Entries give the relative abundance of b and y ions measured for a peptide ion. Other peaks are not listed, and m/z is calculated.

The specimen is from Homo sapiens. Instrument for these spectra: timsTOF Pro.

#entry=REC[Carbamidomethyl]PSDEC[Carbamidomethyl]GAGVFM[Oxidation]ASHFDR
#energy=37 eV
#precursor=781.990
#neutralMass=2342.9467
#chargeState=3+
m/z,height,Annotation
286.151,0.13,b2
290.146,0.41,y2
331.156,0.75,y5²⁺
366.675,0.42,y6²⁺
437.214,0.54,y3
437.672,0.98,b7²⁺
440.193,0.51,y7²⁺
446.182,0.41,b3
513.727,0.64,y8²⁺
517.687,0.54,b8²⁺
546.198,0.57,b9²⁺
563.261,0.81,y9²⁺
574.273,0.73,y4
581.716,0.69,b10²⁺
591.772,0.64,y10²⁺
610.227,0.71,b11²⁺
627.290,0.94,y11²⁺
630.266,0.27,b5
655.801,0.71,y12²⁺
659.761,0.37,b12²⁺
661.305,1.00,y5
732.342,0.66,y6
735.816,0.10,y13²⁺
745.293,0.46,b6
800.338,0.09,y14²⁺
874.336,0.50,b7
879.378,0.50,y7
1026.446,0.38,y8
1034.367,0.46,b8
1085.425,0.20,b19²⁺
1091.388,0.68,b9
1162.425,0.10,b10
1182.536,0.32,y10
1219.447,0.59,b11
1310.595,0.27,y12
1318.515,0.19,b12

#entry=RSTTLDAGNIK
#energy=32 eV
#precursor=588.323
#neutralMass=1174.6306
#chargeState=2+
m/z,height,Annotation
260.197,0.57,y2
374.240,0.79,y3
446.236,0.60,b4
502.298,1.00,y5
559.320,0.65,b5
617.325,0.14,y6
674.347,0.81,b6
730.409,0.40,y7
802.405,0.40,b8
916.448,0.90,b9
1019.537,0.18,y10
1029.532,0.33,b10

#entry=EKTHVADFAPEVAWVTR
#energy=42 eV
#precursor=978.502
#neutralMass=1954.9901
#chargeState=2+
m/z,height,Annotation
258.145,0.75,b2
496.251,0.43,b4
595.320,1.00,b5
632.352,0.37,y5
666.357,0.44,b6
731.420,0.73,y6
781.384,0.42,b7
860.462,0.11,y7
928.452,0.23,b8
957.515,0.53,y8
999.489,0.35,b9
1028.552,0.72,y9
1175.621,0.70,y10
1290.648,0.20,y11
1361.685,0.21,y12

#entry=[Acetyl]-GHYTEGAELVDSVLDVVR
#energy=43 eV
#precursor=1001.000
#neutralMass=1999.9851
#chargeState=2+
m/z,height,Annotation
237.098,0.36,b2
274.187,0.66,y2
373.256,0.56,y3
400.162,0.66,b3
488.283,0.30,y4
501.209,0.34,b4
601.367,0.51,y5
630.252,0.78,b5
687.273,0.26,b6
700.435,0.35,y6
758.310,0.42,b7
787.467,0.51,y7
887.353,0.47,b8
902.494,0.64,y8
1000.437,0.35,b9
1001.563,0.13,y9
1099.505,0.30,b10
1371.748,0.47,y13
1500.790,1.00,y14

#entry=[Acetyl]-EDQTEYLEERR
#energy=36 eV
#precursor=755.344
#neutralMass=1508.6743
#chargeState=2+
m/z,height,Annotation
287.087,1.00,b2
331.220,0.58,y2
415.146,0.29,b3
460.263,0.41,y3
516.194,0.48,b4
589.305,0.28,y4
645.236,0.30,b5
702.389,0.46,y5
808.300,0.39,b6
865.453,0.37,y6
921.384,0.65,b7

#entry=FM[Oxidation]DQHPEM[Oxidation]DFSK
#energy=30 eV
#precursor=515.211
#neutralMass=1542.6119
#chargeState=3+
m/z,height,Annotation
234.145,0.21,y2
295.111,0.56,b2
410.138,0.56,b3
435.189,0.60,y7²⁺
496.240,0.77,y4
503.719,0.61,y8²⁺
625.261,0.48,y10²⁺
675.255,0.11,b5
772.308,1.00,b6
772.318,0.26,y6
869.371,0.18,y7

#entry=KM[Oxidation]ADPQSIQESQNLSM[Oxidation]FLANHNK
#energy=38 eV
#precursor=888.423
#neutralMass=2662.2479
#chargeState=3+
m/z,height,Annotation
398.215,0.78,y3
462.202,0.56,b4
512.258,0.33,y4
539.261,0.52,y9²⁺
572.769,0.50,b10²⁺
595.803,0.70,y10²⁺
687.313,0.57,b6
696.379,0.27,y6
716.854,0.56,y12²⁺
774.345,0.27,b7
843.447,0.36,y7
887.429,1.00,b8
910.911,0.76,b16²⁺
990.483,0.33,y8
1077.515,0.10,y9
1101.534,0.43,y19²⁺
1194.566,0.16,y21²⁺
1202.057,0.22,b21²⁺
1231.562,0.20,b11
1304.642,0.38,y11

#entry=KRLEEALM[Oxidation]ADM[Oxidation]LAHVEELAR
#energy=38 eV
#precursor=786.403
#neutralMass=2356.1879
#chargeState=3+
m/z,height,Annotation
359.240,0.30,y3
427.230,1.00,y7²⁺
494.268,0.44,b8²⁺
519.291,0.59,y9²⁺
587.300,0.66,b10²⁺
617.325,0.42,y5
660.818,0.35,b11²⁺
716.394,0.39,y6
717.360,0.40,b12²⁺
727.410,0.29,b6
759.358,0.44,y13²⁺
821.408,0.65,b14²⁺
853.453,0.43,y7
870.942,0.25,b15²⁺
924.490,0.47,y8
1037.003,0.50,y18²⁺
1037.574,0.31,y9

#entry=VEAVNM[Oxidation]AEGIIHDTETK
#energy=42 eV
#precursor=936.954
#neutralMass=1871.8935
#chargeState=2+
m/z,height,Annotation
229.118,0.24,b2
248.160,0.41,y2
300.155,1.00,b3
377.203,0.21,y3
399.224,0.43,b4
478.251,1.00,y4
513.267,0.25,b5
593.278,0.79,y5
660.302,0.20,b6
730.337,0.62,y6
731.339,0.67,b7
843.421,0.85,y7
860.382,0.40,b8
917.403,0.26,b9
956.505,0.19,y8
1013.526,0.17,y9
1030.487,0.26,b10
1142.569,0.30,y10
1143.571,0.19,b11
1213.606,0.22,y11
1280.630,0.19,b12
1360.641,0.07,y12
1395.657,0.03,b13
1474.684,0.21,y13
1573.753,0.19,y14
1625.748,0.04,b15
1644.790,0.04,y15

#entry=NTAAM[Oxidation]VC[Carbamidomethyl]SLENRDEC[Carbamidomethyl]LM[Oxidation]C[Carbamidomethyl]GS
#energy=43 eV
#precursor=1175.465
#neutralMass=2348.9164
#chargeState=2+
m/z,height,Annotation
358.172,0.72,b4
470.137,0.77,y4
583.221,0.31,y5
604.276,0.73,b6
743.252,0.65,y6
764.307,0.31,b7
964.423,0.17,b9
987.322,0.79,y8
1093.465,0.37,b10
1143.423,0.64,y9
1257.466,0.58,y10
1386.508,0.69,y11
1499.592,1.00,y12
1607.679,0.60,b14

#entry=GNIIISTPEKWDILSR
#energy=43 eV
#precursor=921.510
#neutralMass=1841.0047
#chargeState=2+
m/z,height,Annotation
285.156,0.49,b3
375.235,0.19,y3
398.240,1.00,b4
488.319,0.37,y4
511.324,0.41,b5
598.356,0.07,b6
603.346,0.04,y5
699.404,0.15,b7
789.425,0.21,y6
796.456,0.04,b8
917.520,0.21,y7
1046.563,0.11,y8
1143.616,0.34,y9
1244.663,0.03,y10
1331.695,0.32,y11
1354.700,0.12,b12
1444.779,0.17,y12
1557.864,0.04,y13

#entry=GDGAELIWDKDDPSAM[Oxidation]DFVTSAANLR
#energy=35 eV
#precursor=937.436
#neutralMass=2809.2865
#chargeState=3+
m/z,height,Annotation
288.203,0.25,y2
301.114,0.17,b4
402.246,0.29,y3
430.157,0.20,b5
473.283,0.23,y4
543.241,0.29,b6
544.320,0.35,y5
620.803,0.34,y11²⁺
631.352,0.26,y6
656.322,1.00,y12²⁺
656.325,0.45,b7
658.294,0.27,b12²⁺
706.820,0.32,b13²⁺
732.400,0.41,y7
748.364,0.48,y14²⁺
750.336,0.20,b14²⁺
785.855,0.56,b15²⁺
831.468,0.19,y8
842.404,0.15,b8
859.372,0.19,b16²⁺
916.886,0.23,b17²⁺
927.439,0.18,y17²⁺
957.431,0.12,b9
978.537,0.19,y9
984.952,0.17,y18²⁺
990.420,0.19,b18²⁺
1039.954,0.31,b19²⁺
1077.992,0.25,y19²⁺
1090.478,0.18,b20²⁺
1093.564,0.21,y10
1133.994,0.25,b21²⁺
1134.534,0.29,y20²⁺
1169.513,0.09,b22²⁺
1191.076,0.22,y21²⁺
1205.031,0.20,b23²⁺
1240.599,0.05,y11
1255.597,0.12,y22²⁺
1315.580,0.16,b12
1318.595,0.36,b25²⁺
1499.665,0.04,b14

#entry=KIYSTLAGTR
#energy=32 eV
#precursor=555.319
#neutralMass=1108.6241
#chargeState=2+
m/z,height,Annotation
242.186,0.09,b2
276.167,0.04,y2
333.188,0.08,y3
404.225,0.36,y4
405.250,0.21,b3
492.282,0.05,b4
517.309,0.21,y5
593.329,0.07,b5
618.357,0.29,y6
705.389,0.87,y7
706.413,0.09,b6
834.472,0.04,b8
868.452,1.00,y8
981.536,0.22,y9